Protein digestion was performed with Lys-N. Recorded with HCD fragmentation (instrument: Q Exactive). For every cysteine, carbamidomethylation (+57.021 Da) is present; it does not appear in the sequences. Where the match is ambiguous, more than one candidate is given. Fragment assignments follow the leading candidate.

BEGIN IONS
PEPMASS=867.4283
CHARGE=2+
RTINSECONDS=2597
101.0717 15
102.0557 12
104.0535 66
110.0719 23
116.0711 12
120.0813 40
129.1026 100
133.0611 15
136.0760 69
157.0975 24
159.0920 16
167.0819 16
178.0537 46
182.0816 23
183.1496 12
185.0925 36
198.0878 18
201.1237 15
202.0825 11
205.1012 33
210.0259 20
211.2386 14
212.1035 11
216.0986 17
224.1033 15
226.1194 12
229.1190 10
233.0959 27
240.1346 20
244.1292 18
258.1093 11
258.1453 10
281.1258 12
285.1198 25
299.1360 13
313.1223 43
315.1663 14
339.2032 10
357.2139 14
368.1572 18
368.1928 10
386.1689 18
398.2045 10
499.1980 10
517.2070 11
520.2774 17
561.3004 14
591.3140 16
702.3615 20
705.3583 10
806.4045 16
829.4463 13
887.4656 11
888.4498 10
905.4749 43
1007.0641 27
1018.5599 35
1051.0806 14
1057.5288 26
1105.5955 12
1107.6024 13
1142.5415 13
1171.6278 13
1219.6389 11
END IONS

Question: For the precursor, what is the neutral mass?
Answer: (m/z − 1.00728) × 2 = 1732.842 Da.

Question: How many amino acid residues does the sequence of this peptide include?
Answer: Residues: 16.

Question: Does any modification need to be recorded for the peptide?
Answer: Negative.

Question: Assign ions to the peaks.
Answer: immonium M = 104.05 | immonium Y = 136.08 | y1+ = 182.08 | int(GGT-H2O) = 198.09 | int(SGG) = 202.08 | int(GGT) = 216.10 | b2-H2O+ = 226.12 | int(LSG-H2O) = 240.13 | b2+ = 244.13 | int(LSG) = 258.15 | y2+ = 313.12 | int(NTV) = 315.17 | b3-H2O+ = 339.20 | b3+ = 357.21 | b4+ = 520.28 | b5+ = 591.31 | b14-H2O++ = 702.36 | b6+ = 705.36 | b7+ = 806.40 | b8-H2O+ = 887.47 | b8-NH3+ = 888.45 | b8+ = 905.47 | b9+ = 1018.56 | b10+ = 1105.60 | b12+ = 1219.64

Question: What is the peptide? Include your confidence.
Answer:
1) KDLYANTVLSGGTTMY (0.99)